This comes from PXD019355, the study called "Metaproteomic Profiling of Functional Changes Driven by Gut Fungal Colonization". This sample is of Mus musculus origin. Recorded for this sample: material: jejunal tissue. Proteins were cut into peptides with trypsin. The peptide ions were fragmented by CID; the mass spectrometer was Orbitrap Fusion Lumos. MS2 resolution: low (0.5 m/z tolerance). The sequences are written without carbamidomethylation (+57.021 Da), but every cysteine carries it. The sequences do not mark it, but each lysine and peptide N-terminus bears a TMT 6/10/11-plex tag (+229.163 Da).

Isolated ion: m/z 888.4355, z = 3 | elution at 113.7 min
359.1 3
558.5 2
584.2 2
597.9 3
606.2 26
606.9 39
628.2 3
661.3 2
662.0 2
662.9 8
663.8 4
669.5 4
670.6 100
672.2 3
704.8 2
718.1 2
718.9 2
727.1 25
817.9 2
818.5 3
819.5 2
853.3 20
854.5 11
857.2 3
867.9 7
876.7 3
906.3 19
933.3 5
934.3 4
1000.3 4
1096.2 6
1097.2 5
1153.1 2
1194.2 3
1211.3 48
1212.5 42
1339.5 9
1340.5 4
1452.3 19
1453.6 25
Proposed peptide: EAQIFDYNEIPNFPQSTVQGH 99%
Modifications: only the fixed ones; Formula: C117[13C]4H176N29[15N]O38; Precursor error: -0.7 ppm; Explained intensity: 77%; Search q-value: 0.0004; Neutral mass: 2662.285 Da; Specificity: one end was not made by the enzyme
Marked peaks: y6 = 628.2 | y8 = 853.3 | y9 = 1000.3 | y11 = 1211.3 | y11^2 = 606.2 | y12^2 = 662.9 | y13 = 1453.6 | b1 = 359.1 | b5 = 818.5 | b6 = 933.3 | b9 = 1339.5 | b9^2 = 670.6 | b10 = 1452.3 | b13^2 = 906.3 | y13^2 or b10^2 = 727.1 | b5 iso1 = 819.5 | b6 iso1 = 934.3 | y11 iso1 = 1212.5 | b9 iso1 = 1340.5